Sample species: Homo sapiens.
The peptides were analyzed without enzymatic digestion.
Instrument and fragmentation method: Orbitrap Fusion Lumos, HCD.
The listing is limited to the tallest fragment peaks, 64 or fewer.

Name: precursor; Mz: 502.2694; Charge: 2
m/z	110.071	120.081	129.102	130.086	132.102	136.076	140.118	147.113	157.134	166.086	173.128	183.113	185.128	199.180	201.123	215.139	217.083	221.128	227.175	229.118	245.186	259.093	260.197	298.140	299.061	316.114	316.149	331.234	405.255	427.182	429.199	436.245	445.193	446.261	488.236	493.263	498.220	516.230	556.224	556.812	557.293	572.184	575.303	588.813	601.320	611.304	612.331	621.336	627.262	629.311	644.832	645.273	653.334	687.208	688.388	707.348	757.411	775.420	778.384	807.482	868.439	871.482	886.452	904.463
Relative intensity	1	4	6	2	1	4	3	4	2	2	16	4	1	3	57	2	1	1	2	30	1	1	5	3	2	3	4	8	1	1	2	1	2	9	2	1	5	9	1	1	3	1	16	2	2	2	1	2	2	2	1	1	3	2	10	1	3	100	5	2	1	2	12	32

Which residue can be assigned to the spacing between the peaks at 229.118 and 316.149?
Gap of 87.031 observed, consistent with residue mass 87.032 for serine (S).

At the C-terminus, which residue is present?
Lysine (K)

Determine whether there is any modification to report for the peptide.
None to report.

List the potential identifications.
VESIEDALK
Match confidence: 99%
Other possibilities: nothing close

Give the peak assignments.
{"y1-H2O": 129.102, "y1-NH3": 130.086, "y1": 147.113, "int AL-CO": 157.134, "int AL": 185.128, "a2": 201.123, "int ES": 217.083, "b2": 229.118, "y2": 260.197, "b3-H2O": 298.140, "int EDA": 316.114, "b3": 316.149, "y3": 331.234, "int IEDA": 429.199, "int SIED": 445.193, "y4": 446.261, "parent-H2O^2+": 493.263, "y5-H2O": 557.293, "y5": 575.303, "y6": 688.388, "y7-H2O": 757.411, "y7": 775.420, "y8-H2O": 886.452, "y8": 904.463}

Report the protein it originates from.
Carbamoyl-phosphate synthase [ammonia], mitochondrial (CPS1, P31327), residues 567 to 575.

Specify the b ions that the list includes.
b2 and b3.

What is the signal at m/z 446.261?
The peak at m/z 446.261 is assigned to y4, which represents the last 4 residues (DALK), charge 1+.

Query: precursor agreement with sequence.
We calculate m/z 502.2689, so the error is +0.9 ppm.